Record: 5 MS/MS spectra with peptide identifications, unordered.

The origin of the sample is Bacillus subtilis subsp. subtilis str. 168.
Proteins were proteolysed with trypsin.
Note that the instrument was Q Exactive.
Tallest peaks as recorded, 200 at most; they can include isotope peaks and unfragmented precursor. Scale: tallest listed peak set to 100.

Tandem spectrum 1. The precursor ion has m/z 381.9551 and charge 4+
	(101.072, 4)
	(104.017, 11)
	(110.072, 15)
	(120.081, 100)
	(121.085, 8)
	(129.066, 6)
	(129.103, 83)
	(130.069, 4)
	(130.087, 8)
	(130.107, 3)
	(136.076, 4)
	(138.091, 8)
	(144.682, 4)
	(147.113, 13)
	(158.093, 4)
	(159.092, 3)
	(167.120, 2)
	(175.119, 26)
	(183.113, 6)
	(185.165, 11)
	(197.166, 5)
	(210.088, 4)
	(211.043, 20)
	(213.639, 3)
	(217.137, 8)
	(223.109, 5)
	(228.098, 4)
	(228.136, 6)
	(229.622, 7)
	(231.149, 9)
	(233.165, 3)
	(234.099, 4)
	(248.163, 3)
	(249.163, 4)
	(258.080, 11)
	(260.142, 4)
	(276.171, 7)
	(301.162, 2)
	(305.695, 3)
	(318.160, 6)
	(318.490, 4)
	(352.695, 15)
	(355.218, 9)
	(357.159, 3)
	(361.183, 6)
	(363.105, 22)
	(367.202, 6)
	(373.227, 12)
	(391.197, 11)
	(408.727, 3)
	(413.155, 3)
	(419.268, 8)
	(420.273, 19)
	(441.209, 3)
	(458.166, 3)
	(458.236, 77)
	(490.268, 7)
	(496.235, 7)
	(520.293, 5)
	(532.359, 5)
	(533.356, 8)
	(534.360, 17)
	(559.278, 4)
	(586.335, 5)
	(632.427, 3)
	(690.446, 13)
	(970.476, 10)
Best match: KMIFNGTFKPGER
Assignment confidence: firm, 99%
Elemental formula: C69H109N19O18S; Theoretical neutral mass: 1523.7919 Da; Bonds covered: 8 of 12; Taxon: Bacillus subtilis; Residues the ladder does not order: K1-M2, N5-T7, G11-E12
Assigned peaks: immonium F 120.081, immonium F iso1 121.085, y1-NH3 158.093, y1 175.119, y4^2+ 229.622, b2 260.142, b3-H2O 355.218, y3 361.183, y6^2+ 367.202, b3 373.227, y7-H2O^2+ 408.727, y4-NH3 441.209, y4 458.236, b4 520.293, y5 586.335

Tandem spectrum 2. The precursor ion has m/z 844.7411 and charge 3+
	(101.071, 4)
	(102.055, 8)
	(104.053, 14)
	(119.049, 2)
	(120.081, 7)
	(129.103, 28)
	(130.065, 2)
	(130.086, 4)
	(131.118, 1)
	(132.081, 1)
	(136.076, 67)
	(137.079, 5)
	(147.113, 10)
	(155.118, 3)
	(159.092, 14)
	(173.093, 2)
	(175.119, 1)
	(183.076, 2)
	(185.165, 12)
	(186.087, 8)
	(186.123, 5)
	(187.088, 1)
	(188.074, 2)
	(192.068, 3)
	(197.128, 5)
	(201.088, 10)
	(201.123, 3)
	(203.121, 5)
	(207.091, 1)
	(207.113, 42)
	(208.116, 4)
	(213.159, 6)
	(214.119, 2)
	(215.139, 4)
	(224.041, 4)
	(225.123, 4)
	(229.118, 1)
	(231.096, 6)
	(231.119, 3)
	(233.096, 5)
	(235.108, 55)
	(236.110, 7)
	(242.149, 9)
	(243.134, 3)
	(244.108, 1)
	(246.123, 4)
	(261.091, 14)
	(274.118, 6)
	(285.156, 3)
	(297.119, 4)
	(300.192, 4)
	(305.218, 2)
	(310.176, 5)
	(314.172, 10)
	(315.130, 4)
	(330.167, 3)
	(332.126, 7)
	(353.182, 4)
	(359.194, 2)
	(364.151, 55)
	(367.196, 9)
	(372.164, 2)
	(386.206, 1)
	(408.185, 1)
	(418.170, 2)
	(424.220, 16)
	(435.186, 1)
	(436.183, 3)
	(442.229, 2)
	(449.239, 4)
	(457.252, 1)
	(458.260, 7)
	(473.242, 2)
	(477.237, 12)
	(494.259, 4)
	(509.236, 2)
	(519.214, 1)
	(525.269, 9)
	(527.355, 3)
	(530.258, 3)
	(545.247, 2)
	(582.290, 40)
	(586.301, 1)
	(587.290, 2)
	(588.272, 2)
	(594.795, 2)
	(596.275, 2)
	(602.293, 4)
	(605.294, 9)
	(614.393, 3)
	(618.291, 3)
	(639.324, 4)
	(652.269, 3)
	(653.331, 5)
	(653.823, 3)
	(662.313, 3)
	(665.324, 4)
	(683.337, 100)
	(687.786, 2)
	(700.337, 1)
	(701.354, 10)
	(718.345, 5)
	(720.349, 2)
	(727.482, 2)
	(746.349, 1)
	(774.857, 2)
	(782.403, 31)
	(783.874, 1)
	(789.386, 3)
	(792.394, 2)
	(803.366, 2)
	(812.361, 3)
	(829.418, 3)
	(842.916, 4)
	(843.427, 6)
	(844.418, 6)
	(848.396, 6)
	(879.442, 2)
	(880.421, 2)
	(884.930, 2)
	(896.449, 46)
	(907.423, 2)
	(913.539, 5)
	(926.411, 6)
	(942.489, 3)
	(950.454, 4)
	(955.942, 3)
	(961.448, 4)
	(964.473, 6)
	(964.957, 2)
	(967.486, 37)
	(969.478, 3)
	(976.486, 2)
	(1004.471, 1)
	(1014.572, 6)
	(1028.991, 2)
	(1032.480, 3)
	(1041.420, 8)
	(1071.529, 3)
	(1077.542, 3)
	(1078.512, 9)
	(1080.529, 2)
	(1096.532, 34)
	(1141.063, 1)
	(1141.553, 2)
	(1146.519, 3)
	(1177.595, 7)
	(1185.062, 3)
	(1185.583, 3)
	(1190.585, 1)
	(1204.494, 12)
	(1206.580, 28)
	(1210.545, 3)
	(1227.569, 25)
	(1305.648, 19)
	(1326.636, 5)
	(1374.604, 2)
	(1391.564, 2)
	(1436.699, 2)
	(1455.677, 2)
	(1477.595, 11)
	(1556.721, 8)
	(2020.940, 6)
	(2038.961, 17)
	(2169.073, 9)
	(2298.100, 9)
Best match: YAELQGWKTEVMEANVTGTGGYK
Assignment confidence: firm, 99%
Elemental formula: C112H170N28O37S; Theoretical neutral mass: 2531.2002 Da; Bonds covered: 21 of 22; Taxon: Bacillus subtilis; Residues the ladder does not order: Y1-A2
Assigned peaks: immonium Q 101.071, immonium E 102.055, immonium M 104.053, y1-H2O 129.103, y1-NH3 130.086, immonium Y 136.076, immonium Y iso1 137.079, y1 147.113, immonium W 159.092, AE-CO internal 173.093, AE-H2O internal 183.076, QG internal 186.087, NV-CO internal 186.123, AE internal 201.088, VT internal 201.123, VM-CO internal 203.121, a2 207.113, a2 iso1 208.116, NV internal 214.119, EL-CO internal 215.139, EL-H2O internal 225.123, EV internal 229.118, TE internal 231.096, VM internal 231.119, ME-CO internal 233.096, b2 235.108, b2 iso1 236.110, LQ internal 242.149, EL internal 243.134, GW internal 244.108, ME internal 261.091, ANV internal 285.156, EAN-H2O internal 297.119, y2 310.176, AEL internal 314.172, EAN internal 315.130, TEV internal 330.167, MEA internal 332.126, KTE internal 359.194, b3 364.151, y3 367.196, QGW internal 372.164, ANVT internal 386.206, y4 424.220, AELQ internal 442.229, a4 449.239, KTEV internal 458.260, b4 477.237, y5 525.269, y6 582.290, b5-H2O 587.290, b5-NH3 588.272, b10-H2O^2+ 594.795, b5 605.294, b11^2+ 653.331, b6 662.313, y7-H2O 665.324, y7 683.337, b13-NH3^2+ 774.857, y8 782.403, y16^2+ 842.916, b7 848.396, y9 896.449, y10-NH3 950.454, y18-NH3^2+ 955.942, y18^2+ 964.473, y10 967.486, b8 976.486, b18^2+ 1004.471, b9 1077.542, y11-H2O 1078.512, y11 1096.532, b10 1206.580, y12-NH3 1210.545, y12 1227.569, b11 1305.648, y13 1326.636, b12 1436.699, y14 1455.677, y15 1556.721, y19-NH3 2038.961, y20 2169.073, y21 2298.100

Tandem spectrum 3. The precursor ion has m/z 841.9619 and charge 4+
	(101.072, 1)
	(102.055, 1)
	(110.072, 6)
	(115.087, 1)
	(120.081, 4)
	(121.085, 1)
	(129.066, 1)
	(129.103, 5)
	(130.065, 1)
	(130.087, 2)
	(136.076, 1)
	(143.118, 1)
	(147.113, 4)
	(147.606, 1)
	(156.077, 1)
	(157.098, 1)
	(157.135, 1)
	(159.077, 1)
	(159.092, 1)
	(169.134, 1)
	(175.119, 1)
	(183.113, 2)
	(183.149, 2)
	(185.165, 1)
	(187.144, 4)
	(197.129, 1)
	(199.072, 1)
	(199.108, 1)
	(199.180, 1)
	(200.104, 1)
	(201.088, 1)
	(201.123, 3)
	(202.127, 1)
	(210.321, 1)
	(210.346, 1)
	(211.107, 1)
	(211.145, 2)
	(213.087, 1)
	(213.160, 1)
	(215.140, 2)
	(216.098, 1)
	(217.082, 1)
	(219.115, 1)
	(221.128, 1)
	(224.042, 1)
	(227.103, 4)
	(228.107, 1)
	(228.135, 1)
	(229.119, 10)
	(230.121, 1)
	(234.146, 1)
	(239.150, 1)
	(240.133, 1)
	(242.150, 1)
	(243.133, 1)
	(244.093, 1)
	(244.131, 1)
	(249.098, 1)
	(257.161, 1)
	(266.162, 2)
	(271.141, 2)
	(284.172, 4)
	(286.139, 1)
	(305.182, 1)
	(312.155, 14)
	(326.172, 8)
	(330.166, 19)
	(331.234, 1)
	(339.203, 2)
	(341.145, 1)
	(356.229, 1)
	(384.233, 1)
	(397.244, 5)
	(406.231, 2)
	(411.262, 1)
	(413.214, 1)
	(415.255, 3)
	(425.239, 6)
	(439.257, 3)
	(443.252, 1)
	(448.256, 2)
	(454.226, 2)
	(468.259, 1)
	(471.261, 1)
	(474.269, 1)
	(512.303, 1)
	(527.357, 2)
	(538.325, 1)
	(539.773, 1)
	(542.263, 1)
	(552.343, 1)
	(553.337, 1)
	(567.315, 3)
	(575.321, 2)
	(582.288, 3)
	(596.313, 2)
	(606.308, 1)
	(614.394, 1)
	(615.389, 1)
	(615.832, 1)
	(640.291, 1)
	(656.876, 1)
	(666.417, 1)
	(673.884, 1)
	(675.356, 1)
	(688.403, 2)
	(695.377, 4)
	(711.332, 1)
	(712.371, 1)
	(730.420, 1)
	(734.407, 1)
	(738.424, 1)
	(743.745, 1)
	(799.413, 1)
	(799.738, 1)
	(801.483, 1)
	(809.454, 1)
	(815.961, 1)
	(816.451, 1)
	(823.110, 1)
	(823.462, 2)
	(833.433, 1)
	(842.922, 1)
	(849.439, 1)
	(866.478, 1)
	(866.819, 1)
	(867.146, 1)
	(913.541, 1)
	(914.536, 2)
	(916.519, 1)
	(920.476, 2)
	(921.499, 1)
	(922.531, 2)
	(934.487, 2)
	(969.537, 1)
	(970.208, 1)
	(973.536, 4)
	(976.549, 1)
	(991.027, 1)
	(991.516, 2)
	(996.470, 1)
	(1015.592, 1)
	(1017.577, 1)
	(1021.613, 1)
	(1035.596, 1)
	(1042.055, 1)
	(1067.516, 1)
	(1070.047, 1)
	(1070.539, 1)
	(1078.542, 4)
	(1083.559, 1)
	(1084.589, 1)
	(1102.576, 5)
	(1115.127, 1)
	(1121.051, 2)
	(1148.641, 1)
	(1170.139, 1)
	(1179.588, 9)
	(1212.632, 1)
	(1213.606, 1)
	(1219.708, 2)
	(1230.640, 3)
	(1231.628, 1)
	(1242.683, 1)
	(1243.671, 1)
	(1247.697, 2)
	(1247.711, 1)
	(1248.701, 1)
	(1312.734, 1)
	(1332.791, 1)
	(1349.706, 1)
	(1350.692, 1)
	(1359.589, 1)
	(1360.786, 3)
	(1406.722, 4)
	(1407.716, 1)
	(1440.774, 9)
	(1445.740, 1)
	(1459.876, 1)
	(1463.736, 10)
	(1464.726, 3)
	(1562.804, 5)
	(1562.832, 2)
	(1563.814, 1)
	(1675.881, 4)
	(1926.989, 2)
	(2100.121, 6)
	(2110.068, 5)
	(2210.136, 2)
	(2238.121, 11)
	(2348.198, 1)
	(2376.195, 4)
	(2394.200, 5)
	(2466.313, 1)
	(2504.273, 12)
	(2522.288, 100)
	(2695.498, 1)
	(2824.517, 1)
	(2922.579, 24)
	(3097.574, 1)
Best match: LDTLPEVIQQKPDLVIVGGGITSAADKAETASK
Assignment confidence: firm, 99%
Elemental formula: C147H250N38O51; Theoretical neutral mass: 3363.8137 Da; Bonds covered: 23 of 32; Taxon: Bacillus subtilis; Residues the ladder does not order: P5-V7, Q9-K11, P12-V15, G20-I21, A28-E29
Assigned peaks: immonium Q 101.072, immonium E 102.055, y1-H2O 129.103, y1-NH3 130.087, y1 147.113, a2 201.123, a2 iso1 202.127, b2-H2O 211.107, GGI internal 228.135, b2 229.119, b2 iso1 230.121, y2 234.146, VGGG internal 271.141, y3 305.182, b3-H2O 312.155, PEV internal 326.172, b3 330.166, y4 406.231, a4 415.255, b4-H2O 425.239, LPEV internal 439.257, b4 443.252, PDLVI internal 538.325, y11^2+ 539.773, PEVIQ internal 567.315, y6 606.308, y14^2+ 675.356, PEVIQQ internal 695.377, y7 734.407, y8 849.439, y26^3+ 866.478, y26^3+ iso1 866.819, y26^3+ iso2 867.146, y9 920.476, y10 991.516, y22-NH3^2+ 1042.055, y11 1078.542, y32^3+ 1084.589, y24-NH3^2+ 1170.139, y12 1179.588, y25^2+ 1242.683, b11-H2O 1247.697, b11-H2O iso1 1248.701, y14 1349.706, y15 1406.722, y15 iso1 1407.716, y16-H2O 1445.740, y16 1463.736, y17 1562.804, y17 iso1 1563.814, y18 1675.881, y22 2100.121, y25-H2O 2466.313, y29 2922.579

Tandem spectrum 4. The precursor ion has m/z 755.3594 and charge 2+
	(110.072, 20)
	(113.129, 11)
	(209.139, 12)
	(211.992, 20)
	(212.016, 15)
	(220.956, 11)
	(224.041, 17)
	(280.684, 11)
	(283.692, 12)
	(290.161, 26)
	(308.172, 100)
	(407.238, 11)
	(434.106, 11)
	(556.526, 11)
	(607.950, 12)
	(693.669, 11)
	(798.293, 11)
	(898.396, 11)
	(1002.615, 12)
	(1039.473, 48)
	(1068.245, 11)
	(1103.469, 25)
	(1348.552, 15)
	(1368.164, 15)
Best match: GLHVTAEVEDHM[Oxidation]R
Assignment confidence: good, 90%
Elemental formula: C62H100N20O22S; Theoretical neutral mass: 1508.7042 Da; Bonds covered: 3 of 12; Taxon: Bacillus subtilis; Residues the ladder does not order: G1-H3, T5-A6, E7-R13
Assigned peaks: immonium H 110.072, b6^2+ 290.161, b3 308.172, b4 407.238, y9-CH4SO 1039.473, y9 1103.469

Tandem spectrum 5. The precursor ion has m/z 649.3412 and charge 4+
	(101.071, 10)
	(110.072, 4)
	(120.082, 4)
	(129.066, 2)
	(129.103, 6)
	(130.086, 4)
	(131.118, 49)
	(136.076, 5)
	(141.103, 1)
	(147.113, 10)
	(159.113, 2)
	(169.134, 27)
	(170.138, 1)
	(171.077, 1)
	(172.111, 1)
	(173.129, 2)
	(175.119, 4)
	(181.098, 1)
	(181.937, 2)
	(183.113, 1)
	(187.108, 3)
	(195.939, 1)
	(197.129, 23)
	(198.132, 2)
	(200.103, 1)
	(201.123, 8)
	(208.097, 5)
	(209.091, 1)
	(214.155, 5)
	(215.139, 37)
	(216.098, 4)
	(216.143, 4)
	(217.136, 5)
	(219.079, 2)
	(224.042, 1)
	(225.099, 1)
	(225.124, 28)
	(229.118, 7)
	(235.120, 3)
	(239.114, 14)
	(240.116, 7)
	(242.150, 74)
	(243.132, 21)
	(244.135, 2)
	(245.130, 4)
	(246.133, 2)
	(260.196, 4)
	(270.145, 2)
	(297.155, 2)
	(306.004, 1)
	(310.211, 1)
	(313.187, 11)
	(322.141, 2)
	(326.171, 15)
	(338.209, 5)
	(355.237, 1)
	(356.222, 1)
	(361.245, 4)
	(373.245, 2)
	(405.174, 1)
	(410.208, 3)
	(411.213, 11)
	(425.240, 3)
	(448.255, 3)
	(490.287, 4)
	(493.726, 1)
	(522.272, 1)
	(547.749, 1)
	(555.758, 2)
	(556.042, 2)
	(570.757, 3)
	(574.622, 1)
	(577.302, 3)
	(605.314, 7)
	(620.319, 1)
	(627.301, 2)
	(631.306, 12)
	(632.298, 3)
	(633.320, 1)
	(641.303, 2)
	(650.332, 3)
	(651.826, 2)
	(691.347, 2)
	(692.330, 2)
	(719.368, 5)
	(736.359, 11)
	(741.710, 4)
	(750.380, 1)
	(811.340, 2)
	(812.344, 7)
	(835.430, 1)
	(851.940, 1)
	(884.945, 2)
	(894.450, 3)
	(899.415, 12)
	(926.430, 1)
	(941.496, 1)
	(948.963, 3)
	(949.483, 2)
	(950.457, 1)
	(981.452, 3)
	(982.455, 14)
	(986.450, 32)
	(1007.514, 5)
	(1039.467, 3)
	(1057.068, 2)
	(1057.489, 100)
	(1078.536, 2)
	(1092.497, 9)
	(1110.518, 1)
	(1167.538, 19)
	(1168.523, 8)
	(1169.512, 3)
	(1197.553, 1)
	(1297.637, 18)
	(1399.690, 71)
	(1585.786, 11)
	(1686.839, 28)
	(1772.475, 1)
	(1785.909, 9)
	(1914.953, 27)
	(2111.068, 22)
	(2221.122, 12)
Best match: EIIQPVEVTSVPHSHQHVEGMIK
Assignment confidence: firm, 99%
Elemental formula: C114H184N32O35S; Theoretical neutral mass: 2593.3323 Da; Bonds covered: 16 of 22; Taxon: Bacillus subtilis; Residues the ladder does not order: E1-I2, S10-V11, H13-S14, Q16-V18, G20-M21
Assigned peaks: immonium Q 101.071, immonium H 110.072, y1-H2O 129.103, y1-NH3 130.086, y1 147.113, a2 215.139, a2 iso1 216.143, b2-H2O 225.124, b2 243.132, b2 iso1 244.135, y2 260.196, PVE internal 326.171, b3-H2O 338.209, IIQ internal 355.237, b3 356.222, PVEV internal 425.240, y4 448.255, y5 577.302, y11^2+ 651.826, y12-H2O^2+ 691.347, b14-NH3^2+ 750.380, y16-NH3^2+ 884.945, y8 941.496, y17-H2O^2+ 948.963, y18^2+ 1007.514, y9 1078.536, y12 1399.690, y14 1585.786, y15 1686.839, y16 1785.909, y17 1914.953, y19 2111.068, y20-H2O 2221.122